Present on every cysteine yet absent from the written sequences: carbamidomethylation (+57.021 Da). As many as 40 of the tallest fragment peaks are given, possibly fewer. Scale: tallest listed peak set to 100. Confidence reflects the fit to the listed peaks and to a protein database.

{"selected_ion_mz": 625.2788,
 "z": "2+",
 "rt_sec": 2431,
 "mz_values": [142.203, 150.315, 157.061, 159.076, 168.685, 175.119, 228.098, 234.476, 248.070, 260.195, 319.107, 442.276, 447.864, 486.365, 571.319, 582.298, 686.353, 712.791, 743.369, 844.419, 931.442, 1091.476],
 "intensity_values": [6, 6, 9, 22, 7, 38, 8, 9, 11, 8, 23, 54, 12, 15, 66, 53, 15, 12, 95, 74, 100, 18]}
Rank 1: SACSTGDEPAVR
Probability correct: 0.99
Modified residues: only the fixed ones
Molecular formula: C48H80N16O21S
Precursor mass error: +2.1 ppm
Explained intensity: 76%
Bonds covered: 7 of 11
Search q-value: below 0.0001
From protein: Polysaccharide biosynthesis protein (B9G79_10490, A0A1Z3N944)
Species: Bdellovibrio bacteriovorus
Measured neutral mass: 1248.543 Da
Order not shown by the fragments: S1-A2, G6-D7, P9-V11
Fragment matches: y1 175.12; y4 442.28; y5 571.32; y7 743.37; y8 844.42; y9 931.44; y10 1091.48; b2 159.08; b3 319.11; internal-CS 248.07

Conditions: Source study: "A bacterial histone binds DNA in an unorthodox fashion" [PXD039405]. Sample conditions: organism: Bdellovibrio bacteriovorus; material: cells; extract: whole cell extract; method: Q Exactive, HCD, 120 min gradient. Digested with trypsin. Spectra were acquired by HCD fragmentation.